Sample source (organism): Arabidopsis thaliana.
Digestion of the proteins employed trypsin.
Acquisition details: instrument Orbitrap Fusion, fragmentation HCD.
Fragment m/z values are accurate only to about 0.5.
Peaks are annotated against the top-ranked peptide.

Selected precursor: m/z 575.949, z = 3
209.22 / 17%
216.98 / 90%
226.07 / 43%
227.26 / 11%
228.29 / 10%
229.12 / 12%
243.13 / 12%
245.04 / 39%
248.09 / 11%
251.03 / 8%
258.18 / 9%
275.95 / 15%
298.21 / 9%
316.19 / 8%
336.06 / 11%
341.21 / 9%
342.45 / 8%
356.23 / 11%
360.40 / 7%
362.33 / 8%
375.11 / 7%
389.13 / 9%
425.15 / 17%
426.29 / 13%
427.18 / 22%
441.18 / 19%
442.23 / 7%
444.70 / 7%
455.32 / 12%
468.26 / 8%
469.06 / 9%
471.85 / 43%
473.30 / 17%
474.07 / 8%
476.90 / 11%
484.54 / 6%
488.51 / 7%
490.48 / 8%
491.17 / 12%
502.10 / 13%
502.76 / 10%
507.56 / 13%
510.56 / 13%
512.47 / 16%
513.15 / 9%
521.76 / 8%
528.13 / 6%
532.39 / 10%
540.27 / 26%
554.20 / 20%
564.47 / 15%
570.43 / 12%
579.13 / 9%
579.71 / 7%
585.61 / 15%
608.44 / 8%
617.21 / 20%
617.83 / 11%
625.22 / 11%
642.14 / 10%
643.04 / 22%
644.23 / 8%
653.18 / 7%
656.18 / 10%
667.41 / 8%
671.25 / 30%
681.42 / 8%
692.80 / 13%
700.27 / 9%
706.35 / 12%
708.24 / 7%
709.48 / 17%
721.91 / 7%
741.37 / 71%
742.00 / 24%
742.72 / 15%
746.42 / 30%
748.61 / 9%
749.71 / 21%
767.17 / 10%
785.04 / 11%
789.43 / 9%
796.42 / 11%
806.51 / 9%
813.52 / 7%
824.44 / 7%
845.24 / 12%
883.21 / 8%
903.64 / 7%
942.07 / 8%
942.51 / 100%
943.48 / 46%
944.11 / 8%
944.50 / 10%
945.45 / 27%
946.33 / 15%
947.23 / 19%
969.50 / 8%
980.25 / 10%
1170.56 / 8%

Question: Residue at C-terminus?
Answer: K = lysine.

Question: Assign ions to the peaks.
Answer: 216.98: a2 | 245.04: b2 | 258.18: y2-H2O | 316.19: b3 | 389.13: y3 | 441.18: b8++ | 471.85: y8++ | 617.21: y5 | 653.18: b6-H2O | 671.25: b6 | 706.35: y12++ | 741.37: y13++ | 746.42: y6 | 942.51: y8 | 943.48: y8 isotope

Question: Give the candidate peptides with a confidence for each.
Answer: DEAM[Oxidation]AHIPVEDLIEK, very strong, 99%

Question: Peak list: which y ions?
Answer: y3, y5, y6, y8, y12 and y13.